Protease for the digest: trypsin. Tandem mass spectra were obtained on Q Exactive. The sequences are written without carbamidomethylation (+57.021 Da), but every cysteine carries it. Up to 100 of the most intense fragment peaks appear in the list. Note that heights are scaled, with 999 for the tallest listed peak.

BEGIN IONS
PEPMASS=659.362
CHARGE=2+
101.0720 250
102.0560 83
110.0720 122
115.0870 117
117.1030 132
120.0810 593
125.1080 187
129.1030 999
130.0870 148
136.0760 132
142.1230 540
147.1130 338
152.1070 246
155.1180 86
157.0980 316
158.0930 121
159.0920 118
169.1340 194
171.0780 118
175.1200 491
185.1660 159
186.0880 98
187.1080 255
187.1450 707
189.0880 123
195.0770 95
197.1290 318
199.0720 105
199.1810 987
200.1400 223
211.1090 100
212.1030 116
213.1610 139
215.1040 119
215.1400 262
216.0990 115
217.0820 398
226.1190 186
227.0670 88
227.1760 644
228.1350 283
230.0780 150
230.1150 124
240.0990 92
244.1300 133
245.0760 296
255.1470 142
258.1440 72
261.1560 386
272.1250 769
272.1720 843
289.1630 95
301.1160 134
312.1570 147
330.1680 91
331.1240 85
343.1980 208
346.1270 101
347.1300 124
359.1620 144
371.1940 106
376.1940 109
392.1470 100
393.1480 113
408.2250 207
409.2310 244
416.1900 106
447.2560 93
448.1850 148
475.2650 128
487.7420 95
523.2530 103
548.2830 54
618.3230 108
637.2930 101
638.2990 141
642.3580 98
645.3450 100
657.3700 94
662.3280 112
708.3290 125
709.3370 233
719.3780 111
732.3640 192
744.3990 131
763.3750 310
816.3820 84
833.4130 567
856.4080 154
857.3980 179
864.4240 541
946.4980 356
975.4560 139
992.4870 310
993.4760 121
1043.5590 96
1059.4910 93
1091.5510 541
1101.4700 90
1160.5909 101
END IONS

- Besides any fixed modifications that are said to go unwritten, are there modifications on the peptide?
  None.

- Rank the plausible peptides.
  LIVQTTNFEPR
How sure: very strong

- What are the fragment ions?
  y1	175.12
y2	272.17
y4	548.28
y5	662.33
y6	763.38
y7	864.42
y8	992.49
y9	1091.55
b2	227.18
y1-NH3	158.09
y2-NH3	255.15
y8-NH3	975.46
y8-H2O^2	487.74
a2	199.18
Q immonium	101.07
E immonium	102.06
F immonium	120.08

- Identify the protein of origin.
  Glutamine-dependent NAD(+) synthetase (NCU04648, V5INQ7), residues 464 to 474.